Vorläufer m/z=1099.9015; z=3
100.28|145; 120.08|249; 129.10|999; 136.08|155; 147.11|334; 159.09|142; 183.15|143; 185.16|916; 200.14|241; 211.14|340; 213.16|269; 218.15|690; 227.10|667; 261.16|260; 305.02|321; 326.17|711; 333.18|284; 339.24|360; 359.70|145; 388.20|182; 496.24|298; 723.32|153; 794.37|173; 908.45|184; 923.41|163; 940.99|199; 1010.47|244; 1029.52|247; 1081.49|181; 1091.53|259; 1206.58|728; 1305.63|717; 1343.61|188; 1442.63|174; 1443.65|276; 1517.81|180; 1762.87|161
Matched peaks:
147.11,y1 +K
218.15,y2 +A
333.18,y3 +D
496.24,y4 +Y
923.41,y8
1010.47,y9 +S
1081.49,y10 +A
1343.61,y12 +DF
213.16,b2 +LV
1517.81,b14
129.10,y1-H2O
200.14,y2-H2O
1762.87,y16-H2O
185.16,a2
326.17,internal VPE
339.24,internal PLK
120.08,imm. F
136.08,imm. Y
159.09,imm. W
Shortlist:
1. LVPEVMEHALALDVPLKVDFASGPSWYDAK, probability 90%
Theoretical neutral mass: 3296.6791 Da
Precursor mass error: +1.1 ppm
Explained intensity: 56%
Bonds covered: 10 of 29
Source protein: DNA polymerase I (polA, O34996)
Order not shown by the fragments: L1-V2, P3-V14, P15-V18, D19-F20, G23-W26

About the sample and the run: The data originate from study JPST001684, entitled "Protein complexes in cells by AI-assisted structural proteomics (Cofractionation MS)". The sample was taken from Bacillus subtilis subsp. subtilis str. 168. Sample details: strain: 168. Digestion enzyme: trypsin. Spectrometer: Q Exactive.